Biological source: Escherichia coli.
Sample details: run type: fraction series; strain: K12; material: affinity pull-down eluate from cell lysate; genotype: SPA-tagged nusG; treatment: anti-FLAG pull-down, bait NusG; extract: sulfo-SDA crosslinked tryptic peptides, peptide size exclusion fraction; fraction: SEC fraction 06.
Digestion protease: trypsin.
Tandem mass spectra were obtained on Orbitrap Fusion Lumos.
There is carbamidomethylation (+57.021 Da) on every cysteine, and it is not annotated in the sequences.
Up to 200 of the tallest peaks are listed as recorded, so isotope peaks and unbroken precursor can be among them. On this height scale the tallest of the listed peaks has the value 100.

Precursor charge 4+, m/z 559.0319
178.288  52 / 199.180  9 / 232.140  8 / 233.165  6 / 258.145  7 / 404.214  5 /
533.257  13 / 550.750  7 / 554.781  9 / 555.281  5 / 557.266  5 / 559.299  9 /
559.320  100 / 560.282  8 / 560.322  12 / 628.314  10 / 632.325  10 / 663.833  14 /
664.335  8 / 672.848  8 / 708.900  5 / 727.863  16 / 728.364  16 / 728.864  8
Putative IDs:
1) LLDPNRFHDFAQFVEEQK: 90%
Modifications: none | Molecular formula: C102H149N27O30 | Monoisotopic mass: 2232.0964 Da | Explained intensity: 37% | Cleavages seen: 7 of 17 | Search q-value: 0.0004 | Protein match: RNA polymerase-associated protein RapA (rapA, P60241) | Species: Escherichia coli | Observed mass: 2232.098 Da
Identified fragments:
mz,ion
404.21,y3+
533.26,y4+
632.33,y5+
554.78,b9++
628.31,b10++
663.83,b11++
727.86,b12++
258.15,y2-NH3+
199.18,a2+
555.28,int. NRFH
664.34,b11++ isotope
728.36,b12++ isotope
728.86,b12++ 2nd isotope